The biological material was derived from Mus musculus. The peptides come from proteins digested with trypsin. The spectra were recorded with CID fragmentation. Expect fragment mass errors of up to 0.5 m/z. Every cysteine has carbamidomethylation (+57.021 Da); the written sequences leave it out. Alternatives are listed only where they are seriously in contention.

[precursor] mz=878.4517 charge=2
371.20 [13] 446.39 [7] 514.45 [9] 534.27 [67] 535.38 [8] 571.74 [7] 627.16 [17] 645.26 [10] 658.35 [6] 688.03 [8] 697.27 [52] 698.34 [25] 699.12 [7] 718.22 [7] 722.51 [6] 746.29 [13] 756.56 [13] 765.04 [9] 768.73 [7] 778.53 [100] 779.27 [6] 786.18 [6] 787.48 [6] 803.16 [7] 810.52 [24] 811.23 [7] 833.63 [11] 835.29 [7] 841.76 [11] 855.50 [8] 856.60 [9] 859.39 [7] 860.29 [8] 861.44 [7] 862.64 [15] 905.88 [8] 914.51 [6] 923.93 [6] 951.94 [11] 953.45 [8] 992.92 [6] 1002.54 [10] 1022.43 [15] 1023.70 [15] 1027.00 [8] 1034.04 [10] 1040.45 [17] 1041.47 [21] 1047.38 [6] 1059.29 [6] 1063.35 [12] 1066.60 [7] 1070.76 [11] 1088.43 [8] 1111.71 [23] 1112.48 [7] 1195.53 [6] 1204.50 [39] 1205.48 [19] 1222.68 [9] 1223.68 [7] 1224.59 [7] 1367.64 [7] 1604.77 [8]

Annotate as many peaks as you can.
371.20 = y3, 534.27 = y4, 697.27 = y5, 810.52 = y6, 1040.45 = y8, 1111.71 = y9, 1224.59 = y10, 778.53 = y13^2+, 645.26 = b6, 1222.68 = b11, 1022.43 = y8-H2O, 514.45 = b5-H2O, 627.16 = b6-H2O, 1041.47 = b10-H2O, 1204.50 = b11-H2O, 1367.64 = b12-H2O, 535.38 = y4 iso1, 1205.48 = b11-H2O iso1, 1223.68 = b11 iso1

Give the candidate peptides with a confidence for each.
SIPAYLAETLYYAM(ox)K(+6)
P(correct): 99%

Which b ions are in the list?
b6 and b11.